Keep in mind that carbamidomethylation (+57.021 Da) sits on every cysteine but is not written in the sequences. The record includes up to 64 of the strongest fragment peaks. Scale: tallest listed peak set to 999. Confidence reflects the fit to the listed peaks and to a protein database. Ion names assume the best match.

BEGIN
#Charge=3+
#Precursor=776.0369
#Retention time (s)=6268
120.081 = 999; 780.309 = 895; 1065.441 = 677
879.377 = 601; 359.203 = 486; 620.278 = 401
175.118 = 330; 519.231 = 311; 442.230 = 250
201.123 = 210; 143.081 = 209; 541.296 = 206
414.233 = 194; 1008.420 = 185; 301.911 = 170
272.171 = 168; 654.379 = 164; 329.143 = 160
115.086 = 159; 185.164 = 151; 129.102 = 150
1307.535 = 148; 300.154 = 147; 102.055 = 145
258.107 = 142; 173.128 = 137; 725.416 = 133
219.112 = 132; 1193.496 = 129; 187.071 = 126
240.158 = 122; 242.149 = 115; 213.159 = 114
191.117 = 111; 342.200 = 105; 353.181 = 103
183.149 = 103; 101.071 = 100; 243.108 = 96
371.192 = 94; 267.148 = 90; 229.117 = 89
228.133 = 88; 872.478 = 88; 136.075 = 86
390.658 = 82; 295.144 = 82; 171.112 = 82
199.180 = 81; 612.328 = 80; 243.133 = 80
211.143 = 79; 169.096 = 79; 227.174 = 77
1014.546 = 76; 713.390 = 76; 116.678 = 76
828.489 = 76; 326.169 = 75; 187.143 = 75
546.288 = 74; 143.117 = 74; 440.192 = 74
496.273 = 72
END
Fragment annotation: 175.118 is y1 +R; 359.203 is y3 +PS; 519.231 is y4 +C; 620.278 is y5 +T; 780.309 is y6 +C; 390.658 is y6(2+); 879.377 is y7 +V; 440.192 is y7(2+); 1008.420 is y8 +E; 1065.441 is y9 +G; 1193.496 is y10 +Q; 1307.535 is y11 +N; 143.081 is b2 +AA; 329.143 is b4 +EG; 442.230 is b5 +L; 541.296 is b6 +V; 654.379 is b7 +L; 725.416 is b8 +A; 872.478 is b9 +F; 115.086 is a2; 414.233 is a5; 143.117 is internal-GL-CO; 171.112 is internal-GL; 185.164 is internal-LV-CO; 187.071 is internal-EG; 191.117 is internal-AF-CO; 201.123 is internal-EV-CO; 213.159 is internal-LV; 219.112 is internal-AF; 229.117 is internal-EV; 243.108 is internal-NQ; 258.107 is internal-AEG; 267.148 is internal-FF-CO; 295.144 is internal-FF; 300.154 is internal-EGL; 371.192 is internal-AEGL; 101.071 is imm Q; 102.055 is imm E; 120.081 is imm F
Assignment: AAEGLVLAFFNQGEVCTCPSR
Certainty: firm
Lower-ranked matches: nothing close
Modifications: only the fixed ones
Monoisotopic mass: 2325.0882 Da
Error: +0.3 ppm
Backbone bonds with an ion: 17 of 20

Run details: The protease here was trypsin. Acquired on Q Exactive HF.